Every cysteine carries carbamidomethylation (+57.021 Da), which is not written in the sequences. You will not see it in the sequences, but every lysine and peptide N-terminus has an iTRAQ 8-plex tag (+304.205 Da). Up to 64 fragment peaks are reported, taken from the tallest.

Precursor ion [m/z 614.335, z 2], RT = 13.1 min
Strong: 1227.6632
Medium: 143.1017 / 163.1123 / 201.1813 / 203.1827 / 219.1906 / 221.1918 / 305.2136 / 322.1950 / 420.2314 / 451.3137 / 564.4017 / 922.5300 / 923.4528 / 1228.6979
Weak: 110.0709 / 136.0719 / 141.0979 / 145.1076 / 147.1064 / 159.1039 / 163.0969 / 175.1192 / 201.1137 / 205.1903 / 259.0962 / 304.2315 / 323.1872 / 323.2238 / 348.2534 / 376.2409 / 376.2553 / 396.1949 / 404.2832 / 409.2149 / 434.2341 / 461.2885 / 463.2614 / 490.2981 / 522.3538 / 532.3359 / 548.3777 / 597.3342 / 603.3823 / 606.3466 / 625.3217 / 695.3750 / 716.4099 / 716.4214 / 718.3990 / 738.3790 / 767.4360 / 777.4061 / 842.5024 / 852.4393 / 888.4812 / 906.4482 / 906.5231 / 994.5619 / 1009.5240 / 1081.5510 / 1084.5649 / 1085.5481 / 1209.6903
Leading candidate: ANLSSEFR
ID confidence: 0.90
PTMs: only the fixed ones | Molecular formula: C46[13C]7H86N15[15N]O17 | Share of listed intensity explained: 13% | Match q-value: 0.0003 | Protein: E1 ubiquitin-activating enzyme (Ahy_A07g032472, A0A445C6Y4) | Residues: 973-980
Fragment matches:
| m/z | ion |
|---|---|
| 175.1192 | y1 |
| 305.2136 | intact tag |
| 322.1950 | y2 |
| 348.2534 | a1 |
| 376.2553 | b1 |
| 490.2981 | b2 |
| 603.3823 | b3 |
| 738.3790 | y6 |
| 852.4393 | y7 |
| 888.4812 | b6-H2O |

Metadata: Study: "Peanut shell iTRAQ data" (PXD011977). In terms of species, the sample is from Arachis hypogaea. Sample details: run type: fraction series; material: shell; extract: high-pH reversed-phase peptide fraction; itraq channels: mixed treatment conditions. The digestion used trypsin. Mass spectrometer: TripleTOF 5600.